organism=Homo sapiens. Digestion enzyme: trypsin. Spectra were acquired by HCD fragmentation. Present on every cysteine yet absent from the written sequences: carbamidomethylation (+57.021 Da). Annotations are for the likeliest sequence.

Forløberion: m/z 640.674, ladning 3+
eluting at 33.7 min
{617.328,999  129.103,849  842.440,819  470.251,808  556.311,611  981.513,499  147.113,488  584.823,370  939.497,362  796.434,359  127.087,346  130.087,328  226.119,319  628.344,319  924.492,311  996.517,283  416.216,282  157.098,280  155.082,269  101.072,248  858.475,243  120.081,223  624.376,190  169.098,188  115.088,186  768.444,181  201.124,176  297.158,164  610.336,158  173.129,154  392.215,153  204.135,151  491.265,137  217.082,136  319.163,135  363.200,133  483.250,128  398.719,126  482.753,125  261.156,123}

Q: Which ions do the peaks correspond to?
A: 147.113 (y1+ +K); 392.215 (y4+ +SSA); 617.328 (y6+ +PQ); 842.440 (y8+ +PQ); 939.497 (y9+ +P); 470.251 (y9++); 996.517 (y10+ +G); 628.344 (b6+); 363.200 (b7++ +P); 796.434 (b8+ +A); 398.719 (b8++); 924.492 (b9+ +Q); 981.513 (b10+ +G); 491.265 (b10++); 129.103 (y1-H2O+); 130.087 (y1-NH3+); 201.124 (y2-NH3+); 610.336 (b6-H2O+); 482.753 (b10-NH3++); 157.098 (a2+); 768.444 (a8+); 127.087 (GP-CO internal); 155.082 (GP internal); 169.098 (PA internal); 226.119 (PQ internal); 297.158 (PAQ internal); 101.072 (Imm-Q); 483.250 (b10-NH3++ M+1)

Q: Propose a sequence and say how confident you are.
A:
1. SPSRLSPAQGPPQPQSSAK 0.99